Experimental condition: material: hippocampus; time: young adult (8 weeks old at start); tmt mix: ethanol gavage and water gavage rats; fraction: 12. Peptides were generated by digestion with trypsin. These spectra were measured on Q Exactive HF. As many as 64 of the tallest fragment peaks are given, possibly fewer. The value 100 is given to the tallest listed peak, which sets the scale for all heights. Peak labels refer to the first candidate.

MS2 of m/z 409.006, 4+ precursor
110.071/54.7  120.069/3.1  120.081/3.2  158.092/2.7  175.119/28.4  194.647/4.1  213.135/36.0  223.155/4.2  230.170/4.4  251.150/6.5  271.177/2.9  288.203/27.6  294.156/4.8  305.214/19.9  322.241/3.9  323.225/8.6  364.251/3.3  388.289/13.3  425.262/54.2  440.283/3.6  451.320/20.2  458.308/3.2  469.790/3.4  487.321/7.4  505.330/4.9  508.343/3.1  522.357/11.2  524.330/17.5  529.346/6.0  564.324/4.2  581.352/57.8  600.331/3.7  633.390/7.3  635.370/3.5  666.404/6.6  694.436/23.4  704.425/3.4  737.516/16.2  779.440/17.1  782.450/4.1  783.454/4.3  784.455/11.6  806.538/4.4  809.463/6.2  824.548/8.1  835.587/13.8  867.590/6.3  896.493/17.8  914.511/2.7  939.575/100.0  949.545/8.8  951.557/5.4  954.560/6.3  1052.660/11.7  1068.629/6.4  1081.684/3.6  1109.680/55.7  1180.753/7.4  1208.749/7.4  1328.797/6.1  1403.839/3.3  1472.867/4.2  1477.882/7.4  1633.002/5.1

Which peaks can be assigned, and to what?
{"175.119": "y1 +R", "288.203": "y2 +L", "425.262": "y3 +H", "213.135": "y3²⁺", "524.330": "y4 +V", "581.352": "y5 +G", "694.436": "y6 +L", "809.463": "y7 +D", "896.493": "y8 +S", "737.516": "b1 +(tmtpro)-K(tmtpro)", "824.548": "b2 +S", "939.575": "b3 +D", "1052.660": "b4 +L", "1109.680": "b5 +G", "1208.749": "b6 +V", "158.092": "y1-NH3", "271.177": "y2-NH3", "564.324": "y5-NH3", "806.538": "b2-H2O", "1081.684": "a5", "1180.753": "a6", "1633.002": "parent", "223.155": "internal-HL-CO", "251.150": "internal-HL", "294.156": "internal-GVH", "110.071": "immonium H", "305.214": "whole tag"}

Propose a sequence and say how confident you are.
1. (tmtpro)-K(tmtpro)SDLGVHLR 99%

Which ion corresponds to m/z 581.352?
m/z 581.352 corresponds to y5, i.e. the last 5 residues (GVHLR), charge 1+.

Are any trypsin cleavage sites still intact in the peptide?
Missed sites: 1, after K1.

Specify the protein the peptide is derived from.
Transcriptional repressor CTCF (Ctcf, Q9R1D1), residues 449 to 457.